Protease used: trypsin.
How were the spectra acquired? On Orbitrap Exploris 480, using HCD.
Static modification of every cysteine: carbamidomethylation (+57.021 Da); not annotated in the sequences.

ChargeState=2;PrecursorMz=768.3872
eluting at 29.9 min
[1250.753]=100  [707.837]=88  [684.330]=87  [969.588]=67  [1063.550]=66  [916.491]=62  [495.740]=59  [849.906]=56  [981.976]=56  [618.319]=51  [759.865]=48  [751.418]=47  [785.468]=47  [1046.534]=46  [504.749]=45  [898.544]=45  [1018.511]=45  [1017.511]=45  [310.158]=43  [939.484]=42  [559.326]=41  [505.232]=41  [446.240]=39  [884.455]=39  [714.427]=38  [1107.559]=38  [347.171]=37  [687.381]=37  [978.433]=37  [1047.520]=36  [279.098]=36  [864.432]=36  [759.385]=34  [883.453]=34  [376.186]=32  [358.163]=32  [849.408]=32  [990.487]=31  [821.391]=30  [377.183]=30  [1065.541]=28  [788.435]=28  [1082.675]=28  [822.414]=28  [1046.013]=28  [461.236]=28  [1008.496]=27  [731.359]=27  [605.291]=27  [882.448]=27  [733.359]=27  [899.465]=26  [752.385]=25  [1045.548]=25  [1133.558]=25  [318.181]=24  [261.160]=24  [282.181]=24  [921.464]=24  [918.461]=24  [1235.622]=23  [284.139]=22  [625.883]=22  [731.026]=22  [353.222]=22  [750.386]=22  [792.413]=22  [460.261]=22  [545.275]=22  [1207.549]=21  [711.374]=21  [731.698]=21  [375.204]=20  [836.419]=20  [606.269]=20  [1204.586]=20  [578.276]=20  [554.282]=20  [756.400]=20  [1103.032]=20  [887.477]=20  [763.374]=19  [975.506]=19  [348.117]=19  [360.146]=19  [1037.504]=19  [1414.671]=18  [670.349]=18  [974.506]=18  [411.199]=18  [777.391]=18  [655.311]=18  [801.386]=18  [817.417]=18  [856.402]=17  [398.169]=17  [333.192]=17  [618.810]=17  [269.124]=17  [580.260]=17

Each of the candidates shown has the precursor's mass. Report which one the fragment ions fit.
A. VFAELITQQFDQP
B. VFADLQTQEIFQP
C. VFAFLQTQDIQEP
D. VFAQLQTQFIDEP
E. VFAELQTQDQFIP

It's D: VFAQLQTQFIDEP. Matched b and y ions by option: 1 for A, 2 for B, 1 for C, 9 for D and 1 for E.

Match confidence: 99%
Peak labels:
318.181: b3
360.146: y3
446.240: b4
559.326: b5
670.349: b6-NH3
687.381: b6
759.385: p-H2O²⁺
759.865: p-NH3²⁺
788.435: b7
849.408: y7
899.465: b8-NH3
916.491: b8
1045.548: b9-H2O
1046.534: b9-NH3
1063.550: b9